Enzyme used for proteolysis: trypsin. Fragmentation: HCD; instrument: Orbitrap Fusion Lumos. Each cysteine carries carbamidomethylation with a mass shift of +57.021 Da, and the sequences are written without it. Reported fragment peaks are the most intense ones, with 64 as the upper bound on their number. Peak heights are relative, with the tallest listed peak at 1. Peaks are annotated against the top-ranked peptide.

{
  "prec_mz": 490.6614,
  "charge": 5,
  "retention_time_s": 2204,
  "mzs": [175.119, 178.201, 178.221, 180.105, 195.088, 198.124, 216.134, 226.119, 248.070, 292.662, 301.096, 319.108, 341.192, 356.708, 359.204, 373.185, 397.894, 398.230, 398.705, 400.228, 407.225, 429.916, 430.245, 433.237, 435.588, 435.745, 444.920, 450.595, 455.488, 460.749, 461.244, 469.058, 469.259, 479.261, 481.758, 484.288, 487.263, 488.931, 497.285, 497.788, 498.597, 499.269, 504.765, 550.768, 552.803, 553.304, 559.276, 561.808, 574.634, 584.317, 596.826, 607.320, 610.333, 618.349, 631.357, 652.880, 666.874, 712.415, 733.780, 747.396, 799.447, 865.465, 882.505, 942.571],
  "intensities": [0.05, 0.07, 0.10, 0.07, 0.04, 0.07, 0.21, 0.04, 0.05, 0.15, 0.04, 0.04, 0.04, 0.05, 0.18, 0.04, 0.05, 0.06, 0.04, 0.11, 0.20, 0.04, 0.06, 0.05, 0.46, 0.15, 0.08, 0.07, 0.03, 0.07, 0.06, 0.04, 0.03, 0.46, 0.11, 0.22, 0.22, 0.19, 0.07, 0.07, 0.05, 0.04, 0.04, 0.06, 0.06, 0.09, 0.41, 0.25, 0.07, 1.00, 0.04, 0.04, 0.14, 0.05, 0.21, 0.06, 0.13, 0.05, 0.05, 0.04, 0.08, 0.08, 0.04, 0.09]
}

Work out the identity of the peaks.
- 175.119: y1 +R
- 359.204: y3 +PS
- 180.105: y3^2
- 430.245: y4 +A
- 487.263: y5 +G
- 584.317: y6 +P
- 292.662: y6^2
- 712.415: y7 +K
- 356.708: y7^2
- 799.447: y8 +S
- 400.228: y8^2
- 435.745: y9^2 +A
- 479.261: y10^2 +S
- 559.276: y11^2 +C
- 373.185: y11^3
- 574.634: y16^3
- 484.288: b4
- 631.357: b5 +F
- 865.465: b7 +PH
- 433.237: b7^2
- 497.285: b8^2 +K
- 561.808: b9^2 +E
- 610.333: b10^2 +P
- 407.225: b10^3
- 666.874: b11^2 +L
- 444.920: b11^3
- 341.192: y3-H2O
- 469.259: y5-H2O
- 550.768: y11-NH3^2
- 552.803: b9-H2O^2
- 198.124: int(SK-H2O)
- 216.134: int(SK)
- 226.119: int(PGA)
- 248.070: int(CS)
- 301.096: int(CSA-H2O)
- 319.108: int(CSA)
- 497.788: b8^2 13C

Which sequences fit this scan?
VRVEFPHKEPLCSASKPGAPSR (prob. 0.99)

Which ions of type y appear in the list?
y1, y3, y4, y5, y6, y7, y8, y9, y10, y11 and y16.

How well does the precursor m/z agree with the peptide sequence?
The calculated m/z comes out at 490.6612, for an error of +0.4 ppm.

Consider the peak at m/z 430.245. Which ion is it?
m/z 430.245 is y4: the last 4 residues (APSR), charge 1+.

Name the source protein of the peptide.
Complement C3 (LOC714514, A0A5F7ZKP5), residues 954 to 975; number of other genes with the same peptide: 1.